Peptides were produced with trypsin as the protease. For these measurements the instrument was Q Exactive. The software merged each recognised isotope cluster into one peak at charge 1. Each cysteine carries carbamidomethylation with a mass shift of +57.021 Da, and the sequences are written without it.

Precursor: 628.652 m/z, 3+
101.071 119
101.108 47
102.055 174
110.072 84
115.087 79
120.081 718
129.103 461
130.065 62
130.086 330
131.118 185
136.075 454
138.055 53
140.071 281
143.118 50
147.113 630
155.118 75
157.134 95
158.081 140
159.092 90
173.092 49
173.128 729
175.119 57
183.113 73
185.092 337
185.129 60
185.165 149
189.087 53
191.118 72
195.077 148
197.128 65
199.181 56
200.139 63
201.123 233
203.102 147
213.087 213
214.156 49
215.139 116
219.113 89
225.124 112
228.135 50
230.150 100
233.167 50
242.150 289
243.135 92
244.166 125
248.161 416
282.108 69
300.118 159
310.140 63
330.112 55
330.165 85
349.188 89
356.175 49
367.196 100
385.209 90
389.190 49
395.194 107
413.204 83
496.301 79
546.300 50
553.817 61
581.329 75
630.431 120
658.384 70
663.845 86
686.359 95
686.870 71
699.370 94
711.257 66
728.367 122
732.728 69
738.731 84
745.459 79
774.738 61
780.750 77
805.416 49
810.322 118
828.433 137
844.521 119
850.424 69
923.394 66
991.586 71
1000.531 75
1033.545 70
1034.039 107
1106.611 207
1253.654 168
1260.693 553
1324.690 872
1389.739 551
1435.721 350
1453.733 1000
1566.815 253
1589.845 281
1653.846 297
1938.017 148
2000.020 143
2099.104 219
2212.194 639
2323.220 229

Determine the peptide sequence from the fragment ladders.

Precursor m/z = 628.652, charge = 3+, neutral mass = 1882.934 Da.

Take water plus a proton (19.018) as the start and read the y series from the C-terminus:
y1 147.113: +128.095 = K
y2 248.161: +101.048 = T
y(n) 630.431: +382.270 = an unread stretch
y(n) 745.459: +115.028 = D
y(n) 844.521: +99.062 = V
y(n) 991.586: +147.065 = F
y(n) 1106.611: +115.025 = D
y(n) 1253.654: +147.043 = M(+15.99)
y(n) 1324.690: +71.036 = A
y(n) 1453.733: +129.043 = E
y(n) 1566.815: +113.082 = L/I
y(n) 1653.846: +87.031 = S
Last y ion to whole peptide (MH+): 230.10 = a gap, perhaps E + T, or M + V

What the steps support is [230.10]SLEAM[Oxidation]DFVD[382.270]TK; they leave the rest open. Read L as L or I.

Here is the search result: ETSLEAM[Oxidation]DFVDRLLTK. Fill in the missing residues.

230.10 = ET (calculated 230.090)
382.270 = RLL (calculated 382.269)
Whole peptide: calculated 1882.935 Da, measured 1882.934.

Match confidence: high, 99%
Fragment assignments: 1453.733 = y12, 1324.690 = y11, 120.081 = F immonium, 147.113 = y1, 1260.693 = y11-CH4SO, 1389.739 = y12-CH4SO, 129.103 = y1-H2O, 248.161 = y2, 1435.721 = y12-H2O, 130.086 = y1-NH3, 1653.846 = y14, 1589.845 = y14-CH4SO, 1566.815 = y13, 213.087 = b2-H2O, 1106.611 = y9, 102.055 = a1, 1253.654 = y10, 300.118 = b3-H2O, 203.102 = a2, 630.431 = y5, 844.521 = y7, 230.150 = y2-H2O, 330.165 = internal SLE, 413.204 = b4-H2O, 496.301 = y8²⁺, 745.459 = y6, 991.586 = y8, 553.817 = y9²⁺, 101.108 = K immonium